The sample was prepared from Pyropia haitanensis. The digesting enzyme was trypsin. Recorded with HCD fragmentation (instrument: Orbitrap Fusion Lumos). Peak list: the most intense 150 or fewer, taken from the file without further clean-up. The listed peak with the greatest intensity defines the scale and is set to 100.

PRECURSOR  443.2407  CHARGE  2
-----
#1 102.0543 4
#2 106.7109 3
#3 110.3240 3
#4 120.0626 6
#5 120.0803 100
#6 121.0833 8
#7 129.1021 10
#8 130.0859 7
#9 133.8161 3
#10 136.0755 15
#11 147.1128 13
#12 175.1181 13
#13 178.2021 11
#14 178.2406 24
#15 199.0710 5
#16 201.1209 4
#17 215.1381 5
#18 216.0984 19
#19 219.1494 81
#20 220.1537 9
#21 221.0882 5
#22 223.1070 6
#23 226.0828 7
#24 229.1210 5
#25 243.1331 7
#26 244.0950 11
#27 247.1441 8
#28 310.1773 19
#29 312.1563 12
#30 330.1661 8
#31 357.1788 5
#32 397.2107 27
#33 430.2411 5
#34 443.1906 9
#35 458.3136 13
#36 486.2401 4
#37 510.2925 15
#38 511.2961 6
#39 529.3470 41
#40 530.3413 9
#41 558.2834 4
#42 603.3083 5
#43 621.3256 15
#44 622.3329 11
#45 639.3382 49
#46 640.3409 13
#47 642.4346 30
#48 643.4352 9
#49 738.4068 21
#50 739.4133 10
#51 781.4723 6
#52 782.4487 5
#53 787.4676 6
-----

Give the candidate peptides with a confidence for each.
FVELSYK, 0.99

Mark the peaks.
147.1128: y1
310.1773: y2
397.2107: y3
510.2925: y4
639.3382: y5
738.4068: y6
247.1441: b2
129.1021: y1-H2O
130.0859: y1-NH3
621.3256: y5-H2O
219.1494: a2
215.1381: internal-EL-CO
229.1210: internal-VE
243.1331: internal-EL
312.1563: internal-ELS-H2O
330.1661: internal-ELS
102.0543: E immonium
120.0803: F immonium
136.0755: Y immonium
121.0833: F immonium 13C
220.1537: a2 13C
511.2961: y4 13C
622.3329: y5-H2O 13C
640.3409: y5 13C
739.4133: y6 13C

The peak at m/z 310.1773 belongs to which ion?
mz=310.1773; ion=y2; description=the last 2 residues (YK), charge 1+

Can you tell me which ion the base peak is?
You are looking at F immonium at m/z 120.0803, which corresponds to the immonium ion of phenylalanine.

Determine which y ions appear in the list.
y1, y2, y3, y4, y5 and y6.